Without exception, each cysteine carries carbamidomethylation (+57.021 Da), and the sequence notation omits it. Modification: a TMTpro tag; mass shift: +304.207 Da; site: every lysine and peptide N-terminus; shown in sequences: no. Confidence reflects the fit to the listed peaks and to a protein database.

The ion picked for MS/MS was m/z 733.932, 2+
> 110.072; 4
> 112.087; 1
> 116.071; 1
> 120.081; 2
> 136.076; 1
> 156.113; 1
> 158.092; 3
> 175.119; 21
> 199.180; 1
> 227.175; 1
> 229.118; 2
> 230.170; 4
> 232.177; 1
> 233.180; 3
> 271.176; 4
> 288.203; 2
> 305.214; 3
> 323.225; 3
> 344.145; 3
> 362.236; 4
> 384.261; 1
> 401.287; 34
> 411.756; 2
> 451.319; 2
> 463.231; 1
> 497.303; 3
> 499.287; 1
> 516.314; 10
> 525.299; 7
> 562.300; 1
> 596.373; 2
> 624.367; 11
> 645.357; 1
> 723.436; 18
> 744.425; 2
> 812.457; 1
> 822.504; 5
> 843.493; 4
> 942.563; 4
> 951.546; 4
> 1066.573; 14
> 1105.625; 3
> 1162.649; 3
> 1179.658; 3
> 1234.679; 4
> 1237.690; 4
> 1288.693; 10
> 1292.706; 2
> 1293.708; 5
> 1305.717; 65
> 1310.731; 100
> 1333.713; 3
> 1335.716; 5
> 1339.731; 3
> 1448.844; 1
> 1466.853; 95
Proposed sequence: GYVVVEDLLR, probability 0.99
Mods: only the fixed ones
Formula: C61[13C]7H112N14[15N]2O19
Share of listed intensity explained: 53%
Backbone bonds with an ion: 9 of 9
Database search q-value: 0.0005
Order not fixed by the main ion series: none
Marked peaks: 175.119 (y1); 288.203 (y2); 401.287 (y3); 516.314 (y4); 645.357 (y5); 744.425 (y6); 843.493 (y7); 942.563 (y8); 1105.625 (y9); 362.236 (b1); 525.299 (b2); 624.367 (b3); 723.436 (b4); 822.504 (b5); 951.546 (b6); 1066.573 (b7); 1179.658 (b8); 158.092 (y1-NH3); 271.176 (y2-NH3); 384.261 (y3-NH3); 499.287 (y4-NH3); 497.303 (a2); 596.373 (a3); 1466.853 (prec); 344.145 (int(VED)); 112.087 (Imm-R-NH3); 136.076 (Imm-Y); 305.214 (cleaved tag)

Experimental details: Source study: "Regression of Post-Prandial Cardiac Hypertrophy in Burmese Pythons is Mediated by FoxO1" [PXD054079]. Sampled organism(s): Python bivittatus. Recorded for this sample: material: heart ventricle tissue; mixed: pooled feeding timepoints (TMT multiplex). Enzyme used for proteolysis: trypsin. Measured on Q Exactive HF-X. Fragment m/z values are singly charged equivalents where a charge could be assigned, and as recorded otherwise.